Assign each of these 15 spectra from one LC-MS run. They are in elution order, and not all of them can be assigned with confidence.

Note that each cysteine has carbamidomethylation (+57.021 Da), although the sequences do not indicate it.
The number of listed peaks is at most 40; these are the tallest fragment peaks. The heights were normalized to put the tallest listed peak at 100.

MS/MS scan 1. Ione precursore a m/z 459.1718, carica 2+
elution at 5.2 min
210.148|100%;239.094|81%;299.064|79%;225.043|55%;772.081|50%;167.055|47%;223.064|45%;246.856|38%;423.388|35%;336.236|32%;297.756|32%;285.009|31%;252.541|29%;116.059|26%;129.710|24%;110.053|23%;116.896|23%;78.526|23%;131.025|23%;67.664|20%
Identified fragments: no assignments
Potential peptides: no reliable match

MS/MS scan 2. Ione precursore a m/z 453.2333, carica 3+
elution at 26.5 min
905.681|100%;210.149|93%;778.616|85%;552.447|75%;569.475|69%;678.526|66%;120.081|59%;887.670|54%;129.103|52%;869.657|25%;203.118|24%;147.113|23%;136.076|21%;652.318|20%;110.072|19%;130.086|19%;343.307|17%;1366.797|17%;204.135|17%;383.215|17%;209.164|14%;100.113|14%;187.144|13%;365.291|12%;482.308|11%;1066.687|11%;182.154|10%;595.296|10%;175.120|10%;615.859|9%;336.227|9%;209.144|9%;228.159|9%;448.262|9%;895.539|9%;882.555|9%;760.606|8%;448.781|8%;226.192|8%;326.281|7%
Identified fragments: no assignments
Potential peptides: unknown

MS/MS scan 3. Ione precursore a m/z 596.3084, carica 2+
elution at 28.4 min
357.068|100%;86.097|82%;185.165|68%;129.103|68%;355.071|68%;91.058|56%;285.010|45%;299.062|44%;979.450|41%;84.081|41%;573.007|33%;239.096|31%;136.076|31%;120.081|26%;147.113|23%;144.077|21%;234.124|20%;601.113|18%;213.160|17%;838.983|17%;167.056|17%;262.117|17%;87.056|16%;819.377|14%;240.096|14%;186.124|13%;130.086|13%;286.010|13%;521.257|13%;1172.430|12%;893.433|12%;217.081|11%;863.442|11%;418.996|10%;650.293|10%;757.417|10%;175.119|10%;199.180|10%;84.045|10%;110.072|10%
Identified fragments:
86.097	immonium L/I
185.165	a2
129.103	y1-H2O
979.450	y9
84.081	immonium K-NH3
147.113	y1
213.160	b2
130.086	y1-NH3
521.257	y5
84.045	immonium E-H2O
Potential peptides:
1) LVSELEATDSK	80%

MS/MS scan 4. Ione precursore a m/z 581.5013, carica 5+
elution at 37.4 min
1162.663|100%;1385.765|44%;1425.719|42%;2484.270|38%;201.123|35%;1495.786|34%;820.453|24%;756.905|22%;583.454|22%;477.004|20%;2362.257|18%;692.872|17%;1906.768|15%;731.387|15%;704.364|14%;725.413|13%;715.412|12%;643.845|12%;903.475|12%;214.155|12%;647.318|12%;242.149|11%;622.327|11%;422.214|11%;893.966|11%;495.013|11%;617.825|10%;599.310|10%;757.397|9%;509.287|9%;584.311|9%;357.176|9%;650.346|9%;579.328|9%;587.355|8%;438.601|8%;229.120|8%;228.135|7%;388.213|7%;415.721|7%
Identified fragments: no assignments
Potential peptides: no peptide assigned

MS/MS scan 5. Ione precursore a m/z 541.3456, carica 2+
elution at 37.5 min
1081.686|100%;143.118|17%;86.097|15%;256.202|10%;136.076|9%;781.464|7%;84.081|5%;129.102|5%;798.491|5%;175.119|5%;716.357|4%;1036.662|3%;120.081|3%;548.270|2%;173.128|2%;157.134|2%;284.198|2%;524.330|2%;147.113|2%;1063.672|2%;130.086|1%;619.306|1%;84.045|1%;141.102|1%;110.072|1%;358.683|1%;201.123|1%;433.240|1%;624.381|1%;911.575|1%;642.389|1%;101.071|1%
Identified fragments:
1081.686	p
86.097	immonium L/I
256.202	a2
781.464	y6-NH3
84.081	immonium K-NH3
798.491	y6
175.119	y1
284.198	b2
84.045	immonium E-H2O
624.381	y5-H2O
642.389	y5
Potential peptides:
1) [Acetyl]-LKRKEPIR	45%
2) LK[Acetyl]RKEPIR	15%
The site of the modification is ambiguous.

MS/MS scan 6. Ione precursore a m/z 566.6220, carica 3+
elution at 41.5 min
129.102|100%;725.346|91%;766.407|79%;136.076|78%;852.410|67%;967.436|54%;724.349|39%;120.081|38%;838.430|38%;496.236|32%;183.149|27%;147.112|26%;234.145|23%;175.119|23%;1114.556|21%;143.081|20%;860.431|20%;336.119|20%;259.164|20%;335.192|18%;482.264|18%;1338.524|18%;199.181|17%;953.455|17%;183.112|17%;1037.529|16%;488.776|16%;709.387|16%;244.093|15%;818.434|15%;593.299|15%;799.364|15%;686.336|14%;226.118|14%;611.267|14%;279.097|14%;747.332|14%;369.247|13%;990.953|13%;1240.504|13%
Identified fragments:
129.102	y1-H2O
725.346	y6
724.349	b12-NH3(2+)
120.081	immonium F
838.430	y7
147.112	y1
234.145	y2
860.431	b7
335.192	y3
482.264	y4
953.455	y8
Potential peptides:
1) LNKFNQDLNEFTSK	99%
Elemental formula: C75H116N20O25 | Precursor error: +1.2 ppm

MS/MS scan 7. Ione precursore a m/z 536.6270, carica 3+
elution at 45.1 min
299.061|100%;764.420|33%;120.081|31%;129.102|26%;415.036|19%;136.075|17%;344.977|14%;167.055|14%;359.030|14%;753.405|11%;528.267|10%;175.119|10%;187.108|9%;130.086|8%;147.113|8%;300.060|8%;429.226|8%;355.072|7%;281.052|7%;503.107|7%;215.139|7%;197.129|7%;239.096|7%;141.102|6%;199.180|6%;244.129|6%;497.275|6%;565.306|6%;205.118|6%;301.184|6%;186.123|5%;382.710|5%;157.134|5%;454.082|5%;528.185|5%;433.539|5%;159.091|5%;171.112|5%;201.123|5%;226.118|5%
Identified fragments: no assignments
Potential peptides: no reliable match

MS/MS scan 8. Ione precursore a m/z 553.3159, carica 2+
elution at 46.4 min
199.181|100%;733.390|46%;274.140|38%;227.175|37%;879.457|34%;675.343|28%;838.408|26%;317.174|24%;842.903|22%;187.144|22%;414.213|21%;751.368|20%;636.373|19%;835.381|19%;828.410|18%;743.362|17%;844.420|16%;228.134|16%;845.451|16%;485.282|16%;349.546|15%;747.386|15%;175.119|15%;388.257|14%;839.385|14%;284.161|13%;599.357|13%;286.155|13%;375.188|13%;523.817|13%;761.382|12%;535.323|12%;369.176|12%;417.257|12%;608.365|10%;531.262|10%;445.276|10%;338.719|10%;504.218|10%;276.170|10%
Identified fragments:
199.181	a2
227.175	b2
879.457	y7
636.373	y5
388.257	y3
535.323	y4
Potential peptides:
1) ILNETFKLQ	75%

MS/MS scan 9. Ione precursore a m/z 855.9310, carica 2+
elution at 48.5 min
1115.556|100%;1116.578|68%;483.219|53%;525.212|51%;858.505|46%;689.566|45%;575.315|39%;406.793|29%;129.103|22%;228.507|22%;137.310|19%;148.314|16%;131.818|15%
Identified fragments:
1115.556	y10
483.219	b4
129.103	y1-H2O
Potential peptides:
1) [Gln->pyro-Glu]-QNKELPEAVTNLEDK	60%

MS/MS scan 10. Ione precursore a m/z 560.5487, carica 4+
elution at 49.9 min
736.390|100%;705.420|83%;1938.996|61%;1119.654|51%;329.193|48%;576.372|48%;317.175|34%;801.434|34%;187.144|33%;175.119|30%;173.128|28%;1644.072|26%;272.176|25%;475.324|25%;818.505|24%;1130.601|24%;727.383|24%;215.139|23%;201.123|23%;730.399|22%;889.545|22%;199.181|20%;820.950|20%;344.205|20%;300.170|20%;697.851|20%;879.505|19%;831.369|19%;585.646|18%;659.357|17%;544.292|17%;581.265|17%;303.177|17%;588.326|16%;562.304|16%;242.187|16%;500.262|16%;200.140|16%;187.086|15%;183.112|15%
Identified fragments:
705.420	y6
576.372	y5
272.176	a2
475.324	y4
818.505	y7
1130.601	y10-NH3
889.545	y8
344.205	y6-H2O(2+)
300.170	b2
585.646	y15(3+)
Potential peptides:
1) LWNADHKNIEEALETSLKK	90%
Elemental formula: C99H159N27O32 | Precursor error: +0.6 ppm

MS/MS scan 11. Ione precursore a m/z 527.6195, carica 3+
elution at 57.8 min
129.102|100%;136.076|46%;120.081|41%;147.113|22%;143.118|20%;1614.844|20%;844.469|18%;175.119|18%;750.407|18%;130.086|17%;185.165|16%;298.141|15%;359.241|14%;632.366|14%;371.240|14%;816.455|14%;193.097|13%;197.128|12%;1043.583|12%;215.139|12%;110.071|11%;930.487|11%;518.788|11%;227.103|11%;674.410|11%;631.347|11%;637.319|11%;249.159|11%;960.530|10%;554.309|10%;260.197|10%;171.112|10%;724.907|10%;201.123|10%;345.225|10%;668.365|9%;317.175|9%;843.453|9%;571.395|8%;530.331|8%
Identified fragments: no assignments
Potential peptides: no peptide assigned

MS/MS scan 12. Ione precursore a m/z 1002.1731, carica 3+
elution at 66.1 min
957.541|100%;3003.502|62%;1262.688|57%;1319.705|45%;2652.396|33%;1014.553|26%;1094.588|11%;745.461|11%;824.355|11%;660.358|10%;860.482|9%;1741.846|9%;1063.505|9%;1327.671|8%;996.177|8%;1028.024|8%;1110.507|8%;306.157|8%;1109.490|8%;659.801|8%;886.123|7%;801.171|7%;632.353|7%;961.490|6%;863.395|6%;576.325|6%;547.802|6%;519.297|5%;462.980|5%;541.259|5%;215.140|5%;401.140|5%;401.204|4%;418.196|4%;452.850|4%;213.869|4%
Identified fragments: no assignments
Potential peptides: not identified

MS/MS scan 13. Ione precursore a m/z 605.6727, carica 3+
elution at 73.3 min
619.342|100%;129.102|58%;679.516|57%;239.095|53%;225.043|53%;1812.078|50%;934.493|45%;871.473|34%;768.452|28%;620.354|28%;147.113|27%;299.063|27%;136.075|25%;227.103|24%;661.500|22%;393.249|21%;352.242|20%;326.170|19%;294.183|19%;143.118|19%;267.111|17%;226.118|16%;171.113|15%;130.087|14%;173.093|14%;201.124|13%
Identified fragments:
619.342	y5
129.102	y1-H2O
934.493	y8
768.452	b7
147.113	y1
393.249	y3
326.170	int(DLP)
294.183	y2
130.087	y1-NH3
Potential peptides:
1) CPIKIVGLSDLPEVFK	90%
Elemental formula: C84H139N19O23S | Precursor error: -2.7 ppm

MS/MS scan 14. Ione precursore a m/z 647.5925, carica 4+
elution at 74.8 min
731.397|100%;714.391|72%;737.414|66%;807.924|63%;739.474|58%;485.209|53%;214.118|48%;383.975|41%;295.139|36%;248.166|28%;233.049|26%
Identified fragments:
731.397	b7
807.924	y14(2+)
Potential peptides:
1) KLETATSIEEIERIENDLKEGAV	60%

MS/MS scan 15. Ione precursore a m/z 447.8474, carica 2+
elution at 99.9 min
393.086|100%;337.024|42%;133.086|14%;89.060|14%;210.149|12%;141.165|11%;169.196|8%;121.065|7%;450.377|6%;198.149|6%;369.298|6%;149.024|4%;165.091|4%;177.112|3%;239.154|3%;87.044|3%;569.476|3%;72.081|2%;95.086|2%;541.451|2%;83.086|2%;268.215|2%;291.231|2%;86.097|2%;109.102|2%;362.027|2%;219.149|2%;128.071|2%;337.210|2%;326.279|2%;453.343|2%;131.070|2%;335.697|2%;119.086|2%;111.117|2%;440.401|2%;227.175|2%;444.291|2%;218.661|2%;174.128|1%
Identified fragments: no assignments
Potential peptides: none found

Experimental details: Sample origin: Candida albicans. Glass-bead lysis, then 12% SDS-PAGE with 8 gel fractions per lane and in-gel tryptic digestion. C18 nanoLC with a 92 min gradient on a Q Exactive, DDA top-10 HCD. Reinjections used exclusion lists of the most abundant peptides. The sample: strain: T0; genotype: wild type; material: cells; medium: YPD; time: exponential phase (OD 1.0-1.5). Digested with trypsin. The mass spectrometer was Q Exactive.